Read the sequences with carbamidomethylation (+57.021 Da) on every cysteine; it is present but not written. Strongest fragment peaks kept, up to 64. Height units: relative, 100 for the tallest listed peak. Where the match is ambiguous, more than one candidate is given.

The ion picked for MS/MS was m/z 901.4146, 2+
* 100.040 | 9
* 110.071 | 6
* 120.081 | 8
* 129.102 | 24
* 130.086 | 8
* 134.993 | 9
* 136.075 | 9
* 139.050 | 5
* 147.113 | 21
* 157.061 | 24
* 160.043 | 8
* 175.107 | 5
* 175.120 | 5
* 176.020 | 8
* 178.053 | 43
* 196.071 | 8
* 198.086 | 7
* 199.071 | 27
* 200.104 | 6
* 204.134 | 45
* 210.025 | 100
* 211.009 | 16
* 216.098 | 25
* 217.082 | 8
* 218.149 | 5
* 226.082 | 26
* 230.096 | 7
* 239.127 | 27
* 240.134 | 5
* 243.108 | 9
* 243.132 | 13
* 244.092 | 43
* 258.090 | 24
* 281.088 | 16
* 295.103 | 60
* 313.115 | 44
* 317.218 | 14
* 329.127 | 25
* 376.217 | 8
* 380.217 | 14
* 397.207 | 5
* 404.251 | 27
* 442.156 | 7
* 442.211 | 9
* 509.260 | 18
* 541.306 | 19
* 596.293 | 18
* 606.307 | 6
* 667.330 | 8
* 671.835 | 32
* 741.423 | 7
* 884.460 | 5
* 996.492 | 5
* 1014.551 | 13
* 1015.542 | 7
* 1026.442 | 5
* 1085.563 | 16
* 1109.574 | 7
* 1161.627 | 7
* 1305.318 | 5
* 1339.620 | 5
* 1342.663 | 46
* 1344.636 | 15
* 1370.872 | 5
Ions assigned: 147.113 y1 +K | 204.134 y2 +G | 317.218 y3 +I | 404.251 y4 +S | 541.306 y5 +H | 741.423 y7 +SL | 1014.551 y9 +LC | 1085.563 y10 +A | 1342.663 y12 +PC | 671.835 y12²⁺ | 100.040 b1 +(+42.01)-G | 157.061 b2 +G | 244.092 b3 +S | 129.102 y1-H2O | 130.086 y1-NH3 | 139.050 b2-H2O | 226.082 b3-H2O | 313.115 b4-H2O | 442.156 b5-H2O | 216.098 a3 | 199.071 int. SE-H2O | 217.082 int. SE | 230.096 int. PC-CO | 258.090 int. PC | 329.127 int. PCA | 442.211 int. PCAL | 110.071 imm H
Candidates, best first:
#1 (+42.01)-GGSSEPCALCSLHSIGK (99%)
Molecular formula: C73H120N22O27S2; Calculated mass: 1800.8135 Da; Precursor error: +0.7 ppm; Share of listed intensity explained: 53%; Species: Homo sapiens; Observed mass: 1800.815 Da

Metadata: The sample analysed here came from Homo sapiens. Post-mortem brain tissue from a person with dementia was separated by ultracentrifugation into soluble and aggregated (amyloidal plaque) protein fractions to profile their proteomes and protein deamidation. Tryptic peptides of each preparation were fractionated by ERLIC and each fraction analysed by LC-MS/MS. Sample details: run type: fraction series; material: post-mortem brain tissue; clinical group: dementia; fraction: ERLIC fraction 06. Fragmentation | HCD.